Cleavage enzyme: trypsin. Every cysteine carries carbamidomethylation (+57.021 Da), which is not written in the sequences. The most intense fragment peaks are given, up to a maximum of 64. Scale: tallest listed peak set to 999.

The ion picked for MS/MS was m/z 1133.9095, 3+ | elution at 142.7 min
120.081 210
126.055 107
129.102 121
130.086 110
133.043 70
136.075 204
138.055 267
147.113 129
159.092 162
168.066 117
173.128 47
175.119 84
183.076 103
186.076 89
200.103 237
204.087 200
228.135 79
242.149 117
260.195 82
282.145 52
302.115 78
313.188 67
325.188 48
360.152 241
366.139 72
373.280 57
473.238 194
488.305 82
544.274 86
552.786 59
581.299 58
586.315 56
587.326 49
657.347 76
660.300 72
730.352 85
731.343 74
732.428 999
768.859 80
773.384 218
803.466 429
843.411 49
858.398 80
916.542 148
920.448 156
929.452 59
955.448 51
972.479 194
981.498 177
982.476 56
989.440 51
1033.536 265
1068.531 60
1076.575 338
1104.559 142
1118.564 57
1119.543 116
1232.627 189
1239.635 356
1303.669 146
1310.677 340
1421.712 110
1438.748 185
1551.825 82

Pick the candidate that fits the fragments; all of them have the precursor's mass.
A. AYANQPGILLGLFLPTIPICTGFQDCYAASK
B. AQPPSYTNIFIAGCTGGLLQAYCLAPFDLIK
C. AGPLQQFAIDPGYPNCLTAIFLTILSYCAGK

Pick B, AQPPSYTNIFIAGCTGGLLQAYCLAPFDLIK. Matched b and y ions: 1 for A, 17 for B and 1 for C.

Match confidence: high
Peak labels:
120.081	F immonium
129.102	y1-H2O
130.086	y1-NH3
133.043	C(cam) immonium
136.075	Y immonium
147.113	y1
183.076	b2-NH3
200.103	b2
228.135	internal NI
242.149	internal LQ
260.195	y2
282.145	internal PPS
313.188	internal LQA
360.152	internal PFD
373.280	y3
473.238	internal PFDL
488.305	y4
660.300	internal PPSYTN
732.428	y6
803.466	y7
916.542	y8
955.448	b9-NH3
972.479	b9
1076.575	y9
1119.543	b10
1232.627	b11
1239.635	y10
1303.669	b12
1310.677	y11
1421.712	y12-NH3
1438.748	y12
1551.825	y13